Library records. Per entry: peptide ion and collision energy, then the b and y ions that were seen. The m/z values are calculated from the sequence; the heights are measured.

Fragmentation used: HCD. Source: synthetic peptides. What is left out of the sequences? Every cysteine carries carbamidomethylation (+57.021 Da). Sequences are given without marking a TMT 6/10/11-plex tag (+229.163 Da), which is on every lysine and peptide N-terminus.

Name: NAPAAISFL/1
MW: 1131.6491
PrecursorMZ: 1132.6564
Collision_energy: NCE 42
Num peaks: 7
279.170 1 y_2
344.213 100 b_1
415.250 54 b_2
512.303 16 b_3
583.340 35 b_4
654.377 18 b_5
767.461 2 b_6

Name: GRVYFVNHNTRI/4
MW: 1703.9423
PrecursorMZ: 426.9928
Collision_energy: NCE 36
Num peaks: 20
222.150 22 b_2++
271.684 9 b_3++
320.680 31 y_5++
353.216 58 b_4++
377.701 9 y_6++
389.251 24 y_3
401.559 13 b_8+++
426.750 95 b_5++
439.574 9 b_9+++
476.284 45 b_6++
500.770 5 y_8++
503.294 95 y_4
533.306 100 b_7++
601.835 7 b_8++
640.353 25 y_5
658.857 11 b_9++
754.395 13 y_6
852.493 13 b_5
853.464 7 y_7
951.561 7 b_6

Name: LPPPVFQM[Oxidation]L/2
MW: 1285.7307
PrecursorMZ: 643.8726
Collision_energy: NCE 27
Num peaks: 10
279.137 72 y_2
343.254 38 b_1
407.196 15 y_3
440.307 6 b_2
554.264 15 y_4
733.481 100 b_5
847.438 2 y_7
880.549 44 b_6
944.491 9 y_8
1008.608 36 b_7

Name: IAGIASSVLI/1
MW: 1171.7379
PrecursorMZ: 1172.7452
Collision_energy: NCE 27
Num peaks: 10
343.254 20 b_1
414.291 21 b_2
471.313 13 b_3
584.397 50 b_4
655.434 52 b_5
742.466 34 b_6
829.498 49 b_7
830.498 3 y_9
928.567 100 b_8
1041.651 98 b_9

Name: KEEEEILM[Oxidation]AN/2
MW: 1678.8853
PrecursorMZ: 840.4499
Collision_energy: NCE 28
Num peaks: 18
133.061 5 y_1
204.098 6 y_2
351.133 20 y_3
464.217 8 y_4
552.303 45 b_5++
577.301 1 y_5
587.428 3 b_1
608.845 62 b_6++
665.387 91 b_7++
716.471 2 b_2
738.905 100 b_8++
774.423 52 b_9++
845.513 3 b_3
974.556 4 b_4
1103.599 14 b_5
1216.682 18 b_6
1329.767 14 b_7
1476.802 1 b_8

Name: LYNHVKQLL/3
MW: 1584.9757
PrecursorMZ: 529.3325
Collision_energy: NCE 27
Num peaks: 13
132.102 3 y_1
373.245 5 y_3
379.213 100 b_4++
428.748 39 b_5++
483.819 9 y_6++
506.318 6 b_2
540.840 2 y_7++
607.377 34 b_6++
620.361 30 b_3
671.406 6 b_7++
730.502 55 y_4
757.419 11 b_4
829.571 12 y_5

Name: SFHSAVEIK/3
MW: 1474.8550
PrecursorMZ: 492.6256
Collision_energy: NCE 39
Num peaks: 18
301.168 92 b_3++
317.202 20 b_1
344.684 96 b_4++
376.276 94 y_1
380.203 34 b_5++
429.737 4 b_6++
464.271 100 b_2
489.360 64 y_2
494.258 4 b_7++
601.330 19 b_3
618.402 63 y_3
688.362 8 b_4
717.471 31 y_4
759.399 9 b_5
788.508 12 y_5
858.467 3 b_6
875.540 4 y_6
987.510 2 b_7

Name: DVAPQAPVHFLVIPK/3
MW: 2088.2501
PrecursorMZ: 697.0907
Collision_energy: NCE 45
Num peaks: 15
345.197 22 b_1
376.276 24 y_1
444.266 28 b_2
473.328 100 y_2
515.303 88 b_3
572.819 9 b_9++
586.413 10 y_3
612.355 5 b_4
646.353 2 b_10++
685.481 3 y_4
740.414 30 b_5
798.565 2 y_5
811.451 40 b_6
908.504 4 b_7
1007.572 14 b_8

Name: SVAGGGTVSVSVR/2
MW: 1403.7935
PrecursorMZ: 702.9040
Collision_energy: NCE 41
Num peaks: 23
175.119 100 y_1
274.187 13 y_2
317.202 94 b_1
361.219 11 y_3
416.271 50 b_2
460.288 10 y_4
487.308 34 b_3
544.329 15 b_4
547.320 13 y_5
601.351 19 b_5
646.388 9 y_6
658.372 34 b_6
747.436 4 y_7
759.420 66 b_7
804.457 7 y_8
858.488 20 b_8
861.479 12 y_9
918.500 34 y_10
945.520 34 b_9
989.537 51 y_11
1044.589 4 b_10
1088.606 20 y_12
1131.621 9 b_11

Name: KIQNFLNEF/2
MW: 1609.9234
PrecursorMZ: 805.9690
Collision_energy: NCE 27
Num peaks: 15
295.129 2 y_2
409.172 6 y_3
471.810 10 b_4++
522.256 2 y_4
545.345 37 b_5++
587.428 6 b_1
601.887 59 b_6++
658.908 62 b_7++
700.512 4 b_2
723.429 100 b_8++
828.571 5 b_3
942.614 3 b_4
1089.682 4 b_5
1202.766 6 b_6
1316.809 1 b_7

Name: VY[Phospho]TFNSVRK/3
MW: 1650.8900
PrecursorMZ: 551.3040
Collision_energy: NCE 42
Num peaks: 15
266.692 15 y_2++
316.226 16 y_3++
329.239 55 b_1
359.742 15 y_4++
376.276 100 y_1
416.764 26 y_5++
540.822 15 y_7++
572.268 35 b_2
638.818 13 b_8++
662.337 12 y_8++
673.316 65 b_3
820.384 28 b_4
934.427 21 b_5
979.589 8 y_6
1080.636 10 y_7